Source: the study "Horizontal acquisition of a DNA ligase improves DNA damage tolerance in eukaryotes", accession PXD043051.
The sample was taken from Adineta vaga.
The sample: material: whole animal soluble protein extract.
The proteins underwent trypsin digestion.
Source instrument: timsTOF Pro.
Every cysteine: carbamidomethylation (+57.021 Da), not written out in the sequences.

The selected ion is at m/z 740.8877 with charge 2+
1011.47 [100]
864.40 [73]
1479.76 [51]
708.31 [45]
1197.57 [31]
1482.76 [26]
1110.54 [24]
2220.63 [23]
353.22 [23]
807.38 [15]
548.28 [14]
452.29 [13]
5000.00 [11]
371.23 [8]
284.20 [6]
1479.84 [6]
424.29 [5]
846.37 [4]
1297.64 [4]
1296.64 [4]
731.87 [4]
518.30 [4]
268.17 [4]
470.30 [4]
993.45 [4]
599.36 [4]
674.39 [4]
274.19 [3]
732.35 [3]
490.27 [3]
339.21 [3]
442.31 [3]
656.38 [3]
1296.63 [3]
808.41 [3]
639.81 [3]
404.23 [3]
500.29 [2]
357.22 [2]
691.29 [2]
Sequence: ALVSVFGVCGSQTR - high, 99%
Formula: C63H105N19O20S | Calculated monoisotopic mass: 1479.7504 Da | Error: +7.1 ppm | Cleavages seen: 9 of 13 | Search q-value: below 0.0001 | Measured neutral mass: 1479.761 Da
Fragment ions: b3 at 284.20; b4-H2O at 353.22; b4 at 371.23; y3 at 404.23; b5-H2O at 452.29; b5 at 470.30; y5 at 548.28; b6-H2O at 599.36; y12-H2O++ at 639.81; b7-H2O at 656.38; b7 at 674.39; y6-NH3 at 691.29; y6 at 708.31; y7 at 807.38; y8 at 864.40; y9-H2O at 993.45; y9 at 1011.47; y10 at 1110.54; y11 at 1197.57; y12 at 1296.63; y12 isotope at 1297.64